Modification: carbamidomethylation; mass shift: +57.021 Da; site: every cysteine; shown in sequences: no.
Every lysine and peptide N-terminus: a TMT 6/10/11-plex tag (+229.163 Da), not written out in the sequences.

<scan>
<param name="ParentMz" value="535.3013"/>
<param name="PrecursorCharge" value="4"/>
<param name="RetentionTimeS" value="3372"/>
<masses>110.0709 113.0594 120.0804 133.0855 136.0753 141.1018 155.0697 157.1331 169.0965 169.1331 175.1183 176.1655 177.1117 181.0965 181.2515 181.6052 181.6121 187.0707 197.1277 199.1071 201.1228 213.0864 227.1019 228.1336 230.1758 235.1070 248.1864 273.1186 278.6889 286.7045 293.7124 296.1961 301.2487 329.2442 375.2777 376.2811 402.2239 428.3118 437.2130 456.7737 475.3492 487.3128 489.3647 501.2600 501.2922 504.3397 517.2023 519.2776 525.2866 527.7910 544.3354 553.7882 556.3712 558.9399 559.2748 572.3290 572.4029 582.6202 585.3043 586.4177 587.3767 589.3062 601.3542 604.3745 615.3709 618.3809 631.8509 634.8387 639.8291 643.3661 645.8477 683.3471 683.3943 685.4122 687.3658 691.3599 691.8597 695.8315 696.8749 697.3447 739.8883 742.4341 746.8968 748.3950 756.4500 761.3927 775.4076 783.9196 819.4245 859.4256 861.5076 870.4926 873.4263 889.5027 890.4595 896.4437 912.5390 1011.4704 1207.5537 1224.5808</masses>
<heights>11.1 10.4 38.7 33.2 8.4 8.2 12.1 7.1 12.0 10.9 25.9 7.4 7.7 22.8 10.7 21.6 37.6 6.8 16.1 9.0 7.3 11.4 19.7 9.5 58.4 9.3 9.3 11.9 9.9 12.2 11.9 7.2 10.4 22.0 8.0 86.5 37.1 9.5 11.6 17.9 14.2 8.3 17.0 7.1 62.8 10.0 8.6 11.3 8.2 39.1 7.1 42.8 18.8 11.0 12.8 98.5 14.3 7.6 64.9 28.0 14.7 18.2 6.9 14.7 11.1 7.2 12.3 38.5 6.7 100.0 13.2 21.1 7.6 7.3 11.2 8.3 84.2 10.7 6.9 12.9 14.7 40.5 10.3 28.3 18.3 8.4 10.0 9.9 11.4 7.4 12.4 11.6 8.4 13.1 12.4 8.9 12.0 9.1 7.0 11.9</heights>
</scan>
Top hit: GDVAALNVDALTENQK + a sodium ion in place of a proton (+21.982 Da) (site open) (probable, 90%)
Taxon: Escherichia coli
Neutral mass: 2137.176 Da
Labelled peaks:
376.28,y1
402.22,b2
487.31,y2-NH3
501.29,b3
504.34,y2
544.34,a4
572.33,b4
585.30,y8++
601.35,y3-NH3
615.37,a5
618.38,y3
634.84,y9++
643.37,b5
683.35,y10-NH3++
691.86,y10++
739.89,y11-NH3++
748.40,y11++
756.45,b6
775.41,y12-NH3++
783.92,y12++
819.42,y13++
870.49,b7

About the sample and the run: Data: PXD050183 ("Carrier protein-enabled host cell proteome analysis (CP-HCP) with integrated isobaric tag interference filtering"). Sample source (organism): Escherichia coli. Experimental condition: strain: DH5-alpha; material: cell lysate digest; medium: LB broth. Enzyme: trypsin. Acquisition: HCD on Orbitrap Fusion.